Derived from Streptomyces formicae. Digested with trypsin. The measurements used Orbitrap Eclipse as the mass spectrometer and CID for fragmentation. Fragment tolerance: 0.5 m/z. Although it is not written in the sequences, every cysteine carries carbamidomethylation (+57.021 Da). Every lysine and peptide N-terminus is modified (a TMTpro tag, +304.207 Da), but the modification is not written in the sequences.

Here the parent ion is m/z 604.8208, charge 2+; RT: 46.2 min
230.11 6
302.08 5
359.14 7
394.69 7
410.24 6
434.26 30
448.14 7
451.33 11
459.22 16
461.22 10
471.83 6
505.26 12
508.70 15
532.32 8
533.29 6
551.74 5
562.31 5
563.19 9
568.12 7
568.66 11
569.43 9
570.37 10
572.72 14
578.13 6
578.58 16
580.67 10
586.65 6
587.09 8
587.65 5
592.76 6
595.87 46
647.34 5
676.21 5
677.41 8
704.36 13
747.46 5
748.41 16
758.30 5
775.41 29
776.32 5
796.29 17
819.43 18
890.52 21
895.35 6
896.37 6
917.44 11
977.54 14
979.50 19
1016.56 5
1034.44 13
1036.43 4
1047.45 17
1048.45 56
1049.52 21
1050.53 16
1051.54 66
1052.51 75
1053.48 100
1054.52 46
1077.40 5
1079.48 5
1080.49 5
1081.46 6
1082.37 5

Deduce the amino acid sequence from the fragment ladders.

The neutral mass is 1207.627 Da for the 2+ precursor at m/z 604.8208.

Beginning at water plus a proton (19.018), read the y ions from the C-terminus:
y(n) 461.22: +442.20 = an open gap
y(n) 647.34: +186.12 = W
y(n) 704.36: +57.02 = G
y(n) 775.41: +71.05 = A
Gap between the last y ion and the whole peptide (MH+): 433.22 = E with the terminal +304.21

b series from the N-terminal end, starting value H+ (1.007):
b1 434.26: +433.25 = E with the terminal +304.21
b2 505.26: +71.00 = A
b3 562.31: +57.05 = G
b4 748.41: +186.10 = W
b5 819.43: +71.02 = A
b6 890.52: +71.09 = A
b7 977.54: +87.02 = S
b8 1034.44: +56.90 = G
Subtracting water and the last b ion from MH+: 156.18 = R

Record: peptide EAGWAASGR, matched; mass 1207.627 Da, calculated.

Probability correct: 99%
Peak identities: 302.08 is y3-NH3; 434.26 is b1; 461.22 is y5; 505.26 is b2; 562.31 is b3; 595.87 is precursor-H2O²⁺; 647.34 is y6; 704.36 is y7; 748.41 is b4; 758.30 is y8-NH3; 775.41 is y8; 776.32 is y8 iso1; 819.43 is b5; 890.52 is b6; 977.54 is b7; 1016.56 is b8-H2O; 1034.44 is b8